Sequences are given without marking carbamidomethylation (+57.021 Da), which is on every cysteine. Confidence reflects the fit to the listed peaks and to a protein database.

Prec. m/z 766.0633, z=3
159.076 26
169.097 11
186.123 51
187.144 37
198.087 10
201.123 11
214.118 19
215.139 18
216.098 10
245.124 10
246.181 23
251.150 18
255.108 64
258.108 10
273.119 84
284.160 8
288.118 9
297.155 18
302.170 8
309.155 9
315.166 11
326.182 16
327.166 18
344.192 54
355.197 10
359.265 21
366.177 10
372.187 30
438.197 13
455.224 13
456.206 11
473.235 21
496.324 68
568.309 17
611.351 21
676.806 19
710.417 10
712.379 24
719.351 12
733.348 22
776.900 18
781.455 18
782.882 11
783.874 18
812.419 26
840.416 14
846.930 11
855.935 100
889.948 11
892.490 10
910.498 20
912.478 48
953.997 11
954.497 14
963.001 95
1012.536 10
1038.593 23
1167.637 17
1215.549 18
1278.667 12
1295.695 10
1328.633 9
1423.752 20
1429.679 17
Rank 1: GTNVTISAEGAQEKEAVDHLVK (99%)
Calculated mass: 2295.1707 Da; Intensity explained: 84%; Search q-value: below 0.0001; From protein: Phosphocarrier protein HPr (ptsH, B6EJR0); Residues: 58-79; Observed mass: 2295.168 Da; Stretches of unproven order: G1-T2, G10-A11, V21-K22
Peak identities:
855.935,y16^2
963.001,y18^2
273.119,b3
496.324,y4
255.108,b3-H2O
344.192,a4
186.123,internal-NV-CO
912.478,y17^2
187.144,internal-TI-CO
372.187,b4
812.419,y15^2
159.076,b2
712.379,y13^2
1038.593,y9
246.181,y2
359.265,y3
473.235,b5
611.351,y5
910.498,y8
1423.752,y13
214.118,internal-NV
781.455,y7
251.150,internal-HL
297.155,internal-TNV-H2O
215.139,internal-TI
776.900,y14^2
568.309,b6-H2O
1167.637,y10
954.497,y18-H2O^2 13C
455.224,b5-H2O
1278.667,y11-NH3
846.930,y16-H2O^2
315.166,internal-TNV
456.206,b5-NH3
953.997,y18-H2O^2
201.123,internal-VT
258.108,internal-QE
216.098,internal-TN
1295.695,y11
1012.536,y19^2
710.417,y6
198.087,internal-TN-H2O
245.124,a3
366.177,internal-DHL
892.490,y8-H2O
288.118,internal-SAE
302.170,internal-TIS
284.160,internal-TIS-H2O

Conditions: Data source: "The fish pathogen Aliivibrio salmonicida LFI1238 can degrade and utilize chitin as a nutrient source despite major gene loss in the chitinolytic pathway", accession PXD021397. The analysed material came from Aliivibrio salmonicida LFI1238. Recorded for this sample: strain: LFI1238; medium: minimal medium with 1% beta-chitin as sole carbon source; time: mid-exponential phase. The proteins had been digested by trypsin. Acquisition: HCD on Q Exactive.